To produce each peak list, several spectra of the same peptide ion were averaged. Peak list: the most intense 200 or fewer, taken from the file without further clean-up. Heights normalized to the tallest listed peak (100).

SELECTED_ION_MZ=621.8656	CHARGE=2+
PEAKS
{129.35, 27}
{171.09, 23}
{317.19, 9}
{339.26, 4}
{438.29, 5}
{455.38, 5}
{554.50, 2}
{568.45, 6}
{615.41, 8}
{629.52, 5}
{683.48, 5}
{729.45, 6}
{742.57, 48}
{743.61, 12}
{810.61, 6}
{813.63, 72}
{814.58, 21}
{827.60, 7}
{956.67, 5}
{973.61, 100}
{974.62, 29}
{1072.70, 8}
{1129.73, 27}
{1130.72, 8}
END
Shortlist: {"LGVC[Carbamidomethyl]ANVLGLVK": "high"}
PTMs: carbamidomethylation on C4
Ion assignments: 171.09: b2, 615.41: b6, 742.57: y7, 743.61: y7 M+1, 810.61: b8-NH3, 813.63: y8, 814.58: y8 M+1, 827.60: b8, 956.67: y9-NH3, 973.61: y9, 974.62: y9 M+1, 1072.70: y10, 1129.73: y11, 1130.72: y11 M+1

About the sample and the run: Species of origin: Zea mays. Tandem mass spectra were obtained by HCD. Expect fragment mass errors of up to 0.5 m/z.